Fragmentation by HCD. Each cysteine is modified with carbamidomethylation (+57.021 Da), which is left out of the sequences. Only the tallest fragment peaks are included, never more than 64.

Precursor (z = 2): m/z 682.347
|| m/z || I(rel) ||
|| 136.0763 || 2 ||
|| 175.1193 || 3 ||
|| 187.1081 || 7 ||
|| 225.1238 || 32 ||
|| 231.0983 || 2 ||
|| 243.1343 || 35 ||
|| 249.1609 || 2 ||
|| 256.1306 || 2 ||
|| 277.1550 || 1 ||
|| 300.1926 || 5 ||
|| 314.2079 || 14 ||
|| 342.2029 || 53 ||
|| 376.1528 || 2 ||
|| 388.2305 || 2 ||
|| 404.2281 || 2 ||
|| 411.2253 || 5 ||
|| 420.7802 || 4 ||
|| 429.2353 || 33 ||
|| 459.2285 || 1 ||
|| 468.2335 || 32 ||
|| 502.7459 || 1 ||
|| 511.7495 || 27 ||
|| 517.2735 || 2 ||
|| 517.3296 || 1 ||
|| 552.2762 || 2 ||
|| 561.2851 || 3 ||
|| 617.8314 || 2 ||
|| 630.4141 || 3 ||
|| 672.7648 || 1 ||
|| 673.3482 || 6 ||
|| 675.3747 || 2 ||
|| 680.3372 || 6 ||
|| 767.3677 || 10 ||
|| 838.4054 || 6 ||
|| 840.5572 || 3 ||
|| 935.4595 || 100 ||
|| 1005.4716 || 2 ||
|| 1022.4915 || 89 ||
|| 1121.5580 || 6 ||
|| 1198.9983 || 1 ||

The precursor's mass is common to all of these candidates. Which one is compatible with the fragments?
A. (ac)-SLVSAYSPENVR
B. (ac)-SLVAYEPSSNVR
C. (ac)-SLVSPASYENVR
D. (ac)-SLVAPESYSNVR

C = (ac)-SLVSPASYENVR.

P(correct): 0.99
Fragment assignments:
136.0763: Y immonium
175.1193: y1
187.1081: internal-VS
225.1238: b2-H2O
243.1343: b2
256.1306: internal-SPA
300.1926: internal-LVS
314.2079: a3
342.2029: b3
388.2305: y3
411.2253: b4-H2O
429.2353: b4
459.2285: y8-H2O^2
468.2335: y8^2
502.7459: y9-H2O^2
511.7495: y9^2
517.2735: y4
552.2762: y10-H2O^2
561.2851: y10^2
617.8314: y11^2
673.3482: precursor-H2O^2
680.3372: y5
767.3677: y6
838.4054: y7
935.4595: y8
1005.4716: y9-NH3
1022.4915: y9
1121.5580: y10